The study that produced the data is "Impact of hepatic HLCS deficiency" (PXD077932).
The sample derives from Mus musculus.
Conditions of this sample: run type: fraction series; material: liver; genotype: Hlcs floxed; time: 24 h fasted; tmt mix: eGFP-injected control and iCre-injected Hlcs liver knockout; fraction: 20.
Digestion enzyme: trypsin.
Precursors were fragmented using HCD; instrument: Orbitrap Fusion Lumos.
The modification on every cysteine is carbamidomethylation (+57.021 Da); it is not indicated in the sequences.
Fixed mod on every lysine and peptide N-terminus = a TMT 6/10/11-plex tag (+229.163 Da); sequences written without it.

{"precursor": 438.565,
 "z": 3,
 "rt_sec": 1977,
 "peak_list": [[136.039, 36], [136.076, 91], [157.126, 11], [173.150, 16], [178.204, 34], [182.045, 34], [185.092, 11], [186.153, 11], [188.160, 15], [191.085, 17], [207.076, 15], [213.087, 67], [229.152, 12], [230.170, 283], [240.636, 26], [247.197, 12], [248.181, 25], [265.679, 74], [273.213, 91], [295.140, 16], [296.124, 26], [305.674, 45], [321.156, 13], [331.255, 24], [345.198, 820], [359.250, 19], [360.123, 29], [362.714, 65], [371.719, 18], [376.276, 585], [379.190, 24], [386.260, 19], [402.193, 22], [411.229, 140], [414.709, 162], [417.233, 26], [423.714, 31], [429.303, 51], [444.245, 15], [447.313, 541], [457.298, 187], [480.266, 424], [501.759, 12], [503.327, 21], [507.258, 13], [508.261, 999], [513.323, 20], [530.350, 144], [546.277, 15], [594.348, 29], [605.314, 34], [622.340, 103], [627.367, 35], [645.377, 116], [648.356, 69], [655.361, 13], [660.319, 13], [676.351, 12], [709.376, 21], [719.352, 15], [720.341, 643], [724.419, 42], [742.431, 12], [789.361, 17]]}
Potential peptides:
- DYPDM(+15.99)AK: confident
Modifications: oxidation on M5 | Molecular formula: C52[13C]8H94N10[15N]2O18S | Intensity explained: 75% | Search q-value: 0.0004 | Residues whose order the peaks leave open: none
Matched peaks: 376.28 y1 +K, 447.31 y2 +A, 594.35 y3 +M(+15.99), 709.38 y4 +D, 345.20 b1 +D, 508.26 b2 +Y, 605.31 b3 +P, 720.34 b4 +D, 359.25 y1-17, 429.30 y2-18, 530.35 y3-64, 645.38 y4-64, 742.43 y5-64, 480.27 a2, 417.23 precursor-64^3, 185.09 internal-PD-28, 213.09 internal-PD, 360.12 internal-PDM(+15.99), 136.08 Imm-Y, 230.17 cleaved tag